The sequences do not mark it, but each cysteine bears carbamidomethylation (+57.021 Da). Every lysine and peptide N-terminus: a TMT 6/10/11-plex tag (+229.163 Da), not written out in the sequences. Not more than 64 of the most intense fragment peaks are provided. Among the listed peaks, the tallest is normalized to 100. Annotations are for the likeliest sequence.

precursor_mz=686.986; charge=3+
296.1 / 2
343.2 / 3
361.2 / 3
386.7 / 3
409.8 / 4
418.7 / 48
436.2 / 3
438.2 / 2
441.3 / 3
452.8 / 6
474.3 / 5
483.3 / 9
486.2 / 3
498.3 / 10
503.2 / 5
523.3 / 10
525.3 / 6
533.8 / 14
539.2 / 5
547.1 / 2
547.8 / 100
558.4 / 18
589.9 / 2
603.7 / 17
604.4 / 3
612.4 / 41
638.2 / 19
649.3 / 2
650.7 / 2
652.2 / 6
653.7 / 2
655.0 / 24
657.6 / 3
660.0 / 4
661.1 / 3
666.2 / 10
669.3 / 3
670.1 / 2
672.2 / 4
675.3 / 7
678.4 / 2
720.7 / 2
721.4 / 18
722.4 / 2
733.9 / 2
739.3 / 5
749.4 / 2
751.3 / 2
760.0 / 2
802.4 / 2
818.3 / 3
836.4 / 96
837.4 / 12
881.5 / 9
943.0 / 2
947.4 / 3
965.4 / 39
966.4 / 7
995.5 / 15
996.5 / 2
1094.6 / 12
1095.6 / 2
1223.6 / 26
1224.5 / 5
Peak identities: y3 436.2, y4 523.3, y5 652.2, y6 739.3, y7 836.4, y7^2 418.7, y8 965.4, y8^2 483.3, y10^2 589.9, y12^2 751.3, b3 558.4, b4 721.4, b5 881.5, b6 995.5, b6^2 498.3, b7 1094.6, b7^2 547.8, b8 1223.6, b8^2 612.4, y8-H2O 947.4, b11-H2O^2 760.0, b4 iso1 722.4, y7 iso1 837.4, y8 iso1 966.4, b6 iso1 996.5, b7 iso1 1095.6, b8 iso1 1224.5
Call: NTIYCNVEPSESNM[Oxidation]R
Probability: 99%
Elemental formula: C81[13C]4H136N23[15N]O31S2; Matched intensity: 73%; From protein: Mediator of RNA polymerase II transcription subunit 12 (MED12, Q93074); Residues: 1002-1016; Precursor neutral mass: 2057.936 Da

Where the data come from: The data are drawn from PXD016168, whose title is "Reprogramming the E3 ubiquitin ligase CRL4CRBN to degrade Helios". The specimen is from Homo sapiens. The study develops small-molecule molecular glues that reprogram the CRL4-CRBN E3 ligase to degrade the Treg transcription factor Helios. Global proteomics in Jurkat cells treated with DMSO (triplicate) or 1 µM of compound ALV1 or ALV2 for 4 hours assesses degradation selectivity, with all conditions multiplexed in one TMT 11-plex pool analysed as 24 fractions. Recorded for this sample: run type: fraction series; strain: Jurkat; material: cells; health: T-cell acute lymphoblastic leukemia cell line; time: 4 hours; tmt channels: vehicle (DMSO) x3, ALV1 1 µM, ALV2 1 µM; fraction: 3. Digest: trypsin. Instrument: Orbitrap Fusion Lumos (fragmentation by CID). Fragment masses are of low resolution, good to about 0.5 m/z.